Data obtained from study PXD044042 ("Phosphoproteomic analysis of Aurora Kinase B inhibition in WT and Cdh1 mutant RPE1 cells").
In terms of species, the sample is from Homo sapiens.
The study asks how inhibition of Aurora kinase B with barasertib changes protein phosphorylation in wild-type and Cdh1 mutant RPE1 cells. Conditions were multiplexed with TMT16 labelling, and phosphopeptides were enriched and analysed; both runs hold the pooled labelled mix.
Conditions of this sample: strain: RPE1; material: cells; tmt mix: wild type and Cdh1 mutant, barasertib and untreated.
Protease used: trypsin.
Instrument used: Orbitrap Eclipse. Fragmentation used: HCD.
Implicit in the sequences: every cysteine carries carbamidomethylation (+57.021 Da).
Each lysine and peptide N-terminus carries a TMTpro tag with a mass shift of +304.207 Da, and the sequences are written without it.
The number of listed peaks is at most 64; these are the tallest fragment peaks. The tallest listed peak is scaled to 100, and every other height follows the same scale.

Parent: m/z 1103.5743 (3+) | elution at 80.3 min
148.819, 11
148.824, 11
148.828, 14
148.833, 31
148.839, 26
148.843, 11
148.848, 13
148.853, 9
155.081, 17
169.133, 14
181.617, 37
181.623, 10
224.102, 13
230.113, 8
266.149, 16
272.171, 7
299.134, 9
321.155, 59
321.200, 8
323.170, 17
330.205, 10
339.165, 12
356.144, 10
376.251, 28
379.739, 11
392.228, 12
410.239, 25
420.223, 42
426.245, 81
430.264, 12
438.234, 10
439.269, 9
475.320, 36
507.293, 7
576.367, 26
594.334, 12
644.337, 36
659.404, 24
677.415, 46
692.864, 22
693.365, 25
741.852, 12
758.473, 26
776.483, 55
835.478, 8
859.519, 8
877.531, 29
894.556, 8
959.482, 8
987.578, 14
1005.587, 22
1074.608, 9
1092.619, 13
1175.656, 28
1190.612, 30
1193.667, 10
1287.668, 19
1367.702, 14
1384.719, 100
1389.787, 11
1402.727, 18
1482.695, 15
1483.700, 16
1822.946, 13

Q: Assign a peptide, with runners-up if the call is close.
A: AVTTVTQSTPVPGPSVPPPEELQVS[Phospho]PGPR
Certainty: confident, 99%

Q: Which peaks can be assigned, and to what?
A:
272.171 y(2) +PR
426.245 y(4) +PG
1482.695 y(13)
741.852 y(13)++
376.251 b(1) +A
475.320 b(2) +V
576.367 b(3) +T
677.415 b(4) +T
776.483 b(5) +V
877.531 b(6) +T
1005.587 b(7) +Q
1092.619 b(8) +S
1193.667 b(9) +T
1389.787 b(11) +PV
594.334 y(6)-H3PO4
835.478 y(8)-H3PO4
1190.612 y(11)-H3PO4
1287.668 y(12)-H3PO4
644.337 y(12)-H3PO4++
1384.719 y(13)-H3PO4
692.864 y(13)-H3PO4++
659.404 b(4)-H2O
758.473 b(5)-H2O
859.519 b(6)-H2O
987.578 b(7)-H2O
1074.608 b(8)-H2O
1175.656 b(9)-H2O
155.081 PG internal
230.113 TQ internal
339.165 PGPS internal
356.144 PEE internal
438.234 PGPSV internal
693.365 y(13)-H3PO4++ iso1
1483.700 y(13) iso1

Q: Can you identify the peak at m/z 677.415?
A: Peak m/z 677.415 -> b(4): the first 4 residues (AVTT), charge 1+.